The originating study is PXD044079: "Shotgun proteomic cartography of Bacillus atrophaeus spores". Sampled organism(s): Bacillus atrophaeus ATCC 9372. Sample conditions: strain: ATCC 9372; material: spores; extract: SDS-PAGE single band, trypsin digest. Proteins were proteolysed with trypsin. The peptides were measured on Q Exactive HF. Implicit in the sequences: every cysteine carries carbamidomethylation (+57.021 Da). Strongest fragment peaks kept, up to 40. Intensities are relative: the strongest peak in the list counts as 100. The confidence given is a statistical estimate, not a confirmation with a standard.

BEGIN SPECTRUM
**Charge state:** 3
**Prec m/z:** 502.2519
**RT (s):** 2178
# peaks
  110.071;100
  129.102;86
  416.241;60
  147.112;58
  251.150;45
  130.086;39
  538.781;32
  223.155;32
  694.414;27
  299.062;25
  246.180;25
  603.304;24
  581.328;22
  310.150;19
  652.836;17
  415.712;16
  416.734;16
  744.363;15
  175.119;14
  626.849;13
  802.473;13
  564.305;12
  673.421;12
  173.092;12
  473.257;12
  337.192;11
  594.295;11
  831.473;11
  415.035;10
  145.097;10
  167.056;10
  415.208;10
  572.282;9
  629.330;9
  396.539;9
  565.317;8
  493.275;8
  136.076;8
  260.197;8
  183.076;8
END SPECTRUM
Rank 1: EAVEMLKEERDR, 90%
PTMs: none | Cleavages seen: 5 of 11 | Neutral mass: 1503.734 Da | Residues whose order the peaks leave open: E1-A2, L6-D11
Peak labels: 538.781 [y8++], 603.304 [y9++], 652.836 [y10++], 175.119 [y1], 173.092 [a2], 473.257 [y7++], 594.295 [y9-H2O++], 183.076 [b2-H2O]
Probable co-eluting peptide: TAHLTGYIK (2+, m/z 502.28): 147.112 [y1], 260.197 [y2], 310.150 [b3], 581.328 [y5], 694.414 [y6], 744.363 [b7], 831.473 [y7]